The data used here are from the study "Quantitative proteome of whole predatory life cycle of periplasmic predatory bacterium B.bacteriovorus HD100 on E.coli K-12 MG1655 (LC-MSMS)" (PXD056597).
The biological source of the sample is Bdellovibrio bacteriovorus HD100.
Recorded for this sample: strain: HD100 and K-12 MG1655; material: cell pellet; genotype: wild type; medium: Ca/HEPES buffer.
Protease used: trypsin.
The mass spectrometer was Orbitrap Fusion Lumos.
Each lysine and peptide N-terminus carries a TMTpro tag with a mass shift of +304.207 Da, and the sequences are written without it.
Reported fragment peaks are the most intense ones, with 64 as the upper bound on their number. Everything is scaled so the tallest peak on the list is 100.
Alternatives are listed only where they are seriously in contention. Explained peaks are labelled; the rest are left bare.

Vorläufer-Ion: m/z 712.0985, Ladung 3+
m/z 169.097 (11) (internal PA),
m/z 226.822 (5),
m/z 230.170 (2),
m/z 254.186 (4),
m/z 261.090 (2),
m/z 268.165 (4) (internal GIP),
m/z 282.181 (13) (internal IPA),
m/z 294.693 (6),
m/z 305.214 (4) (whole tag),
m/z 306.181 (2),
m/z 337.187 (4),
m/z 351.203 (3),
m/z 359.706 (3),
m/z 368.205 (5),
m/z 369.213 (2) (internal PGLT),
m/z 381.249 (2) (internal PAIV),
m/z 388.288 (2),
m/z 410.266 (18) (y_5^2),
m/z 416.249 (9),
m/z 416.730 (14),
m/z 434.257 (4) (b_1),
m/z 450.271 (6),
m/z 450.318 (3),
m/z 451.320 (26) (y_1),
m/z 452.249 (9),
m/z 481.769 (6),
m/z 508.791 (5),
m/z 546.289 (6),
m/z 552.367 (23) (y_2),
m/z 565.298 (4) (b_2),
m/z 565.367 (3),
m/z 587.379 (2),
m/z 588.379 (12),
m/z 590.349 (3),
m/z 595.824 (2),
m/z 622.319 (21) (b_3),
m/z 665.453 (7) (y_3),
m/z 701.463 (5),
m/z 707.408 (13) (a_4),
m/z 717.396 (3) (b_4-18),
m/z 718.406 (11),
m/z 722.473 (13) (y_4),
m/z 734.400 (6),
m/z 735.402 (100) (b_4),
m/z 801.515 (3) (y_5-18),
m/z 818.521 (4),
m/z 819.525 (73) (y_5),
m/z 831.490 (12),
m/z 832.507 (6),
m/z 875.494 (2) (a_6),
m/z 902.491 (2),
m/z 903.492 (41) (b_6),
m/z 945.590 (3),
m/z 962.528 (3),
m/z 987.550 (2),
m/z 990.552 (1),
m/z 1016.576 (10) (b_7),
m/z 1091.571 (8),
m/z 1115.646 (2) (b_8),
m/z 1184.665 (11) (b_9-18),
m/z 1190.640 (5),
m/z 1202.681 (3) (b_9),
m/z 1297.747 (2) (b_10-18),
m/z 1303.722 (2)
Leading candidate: EMGIPAIVSIPGLTK - 0.99
Modified residues: only the fixed ones
Formula: C85[13C]14H170N18[15N]4O26S
Error: +0.4 ppm
Intensity explained: 69%
Organism: Bdellovibrio bacteriovorus
Residues whose order the peaks leave open: P5-A6
Apparently also in the isolation window: VGEQLMEVLMLHK (3+), giving 588.379 (y_2), 590.349 (b_3), 701.463 (y_3), 718.406 (b_4), 831.490 (b_5), 832.507 (y_4), 945.590 (y_5), 962.528 (b_6), 1091.571 (b_7), 1190.640 (b_8), 1303.722 (b_9)